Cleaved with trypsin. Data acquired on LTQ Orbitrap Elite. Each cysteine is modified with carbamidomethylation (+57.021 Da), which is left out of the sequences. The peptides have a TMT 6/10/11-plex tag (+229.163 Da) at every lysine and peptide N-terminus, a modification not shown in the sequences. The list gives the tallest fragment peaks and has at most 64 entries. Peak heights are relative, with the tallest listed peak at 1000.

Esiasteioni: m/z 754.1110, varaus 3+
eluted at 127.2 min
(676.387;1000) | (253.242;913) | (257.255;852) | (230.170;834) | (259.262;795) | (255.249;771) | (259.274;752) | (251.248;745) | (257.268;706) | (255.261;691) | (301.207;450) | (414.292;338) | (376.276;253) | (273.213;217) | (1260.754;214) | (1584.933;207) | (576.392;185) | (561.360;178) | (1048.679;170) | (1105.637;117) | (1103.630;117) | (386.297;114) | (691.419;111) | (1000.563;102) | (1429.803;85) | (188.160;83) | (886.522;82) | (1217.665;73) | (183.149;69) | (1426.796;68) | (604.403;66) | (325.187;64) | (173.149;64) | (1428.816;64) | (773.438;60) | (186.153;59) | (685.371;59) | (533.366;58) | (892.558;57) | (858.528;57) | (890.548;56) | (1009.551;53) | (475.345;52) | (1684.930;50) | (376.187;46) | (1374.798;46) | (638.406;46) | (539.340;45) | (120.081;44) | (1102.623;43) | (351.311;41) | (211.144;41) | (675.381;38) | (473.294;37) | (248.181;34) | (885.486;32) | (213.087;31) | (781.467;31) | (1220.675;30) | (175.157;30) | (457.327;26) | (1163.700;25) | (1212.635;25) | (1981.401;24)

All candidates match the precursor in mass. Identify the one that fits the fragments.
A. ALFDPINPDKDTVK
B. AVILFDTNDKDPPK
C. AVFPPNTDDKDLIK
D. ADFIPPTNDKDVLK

Option A. Series b and y, matched ions: 18 for A, 3 for B, 2 for C and 5 for D.

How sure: very strong
Assignments: y1 at 376.276; y2 at 475.345; y3 at 576.392; y4 at 691.419; y5 at 1048.679; y6 at 1163.700; y7 at 1260.754; y8 at 1374.798; y10 at 1584.933; b1 at 301.207; b2 at 414.292; b3 at 561.360; b4 at 676.387; b5 at 773.438; b6 at 886.522; b7 at 1000.563; b9 at 1212.635; b11 at 1684.930; a1 at 273.213; a2 at 386.297; a3 at 533.366; a6 at 858.528; PIN internal at 325.187; LFD internal at 376.187; PDKD internal at 685.371; PDKDTV internal at 885.486; imm F at 120.081; tag ion at 230.170